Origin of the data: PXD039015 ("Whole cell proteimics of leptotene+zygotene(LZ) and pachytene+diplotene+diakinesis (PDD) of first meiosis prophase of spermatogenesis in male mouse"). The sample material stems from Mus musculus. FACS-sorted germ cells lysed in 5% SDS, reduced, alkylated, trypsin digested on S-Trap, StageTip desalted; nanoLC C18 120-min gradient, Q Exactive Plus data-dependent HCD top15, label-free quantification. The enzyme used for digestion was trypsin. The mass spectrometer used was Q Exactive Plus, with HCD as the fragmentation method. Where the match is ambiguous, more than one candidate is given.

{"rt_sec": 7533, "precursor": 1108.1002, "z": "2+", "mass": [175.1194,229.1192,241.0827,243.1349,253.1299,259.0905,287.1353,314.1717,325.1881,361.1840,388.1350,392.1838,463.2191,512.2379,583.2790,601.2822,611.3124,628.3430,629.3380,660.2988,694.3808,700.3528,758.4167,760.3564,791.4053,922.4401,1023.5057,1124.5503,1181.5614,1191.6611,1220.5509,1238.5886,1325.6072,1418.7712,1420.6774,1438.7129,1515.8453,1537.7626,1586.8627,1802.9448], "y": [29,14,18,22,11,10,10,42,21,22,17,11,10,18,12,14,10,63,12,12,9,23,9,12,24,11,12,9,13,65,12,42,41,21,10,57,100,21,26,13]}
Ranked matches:
* LEAVSEAPVQPSLSIDSVVFK (very likely)
PTMs: none; Chemical formula: C100H163N23O33; Precursor mass error: +3.4 ppm; Intensity explained: 40%; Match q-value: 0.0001; Protein match: A kinase anchor protein 9 (Akap9, E9QQ10); Protein positions: 1316-1336
Interpreted peaks:
b2	243.1349
b3	314.1717
int. PVQ	325.1881
b6-H2O	611.3124
y6	694.3808
b7	700.3528
y14++	758.4167
y11	1191.6611
y13	1418.7712
y14	1515.8453
y15	1586.8627
y17	1802.9448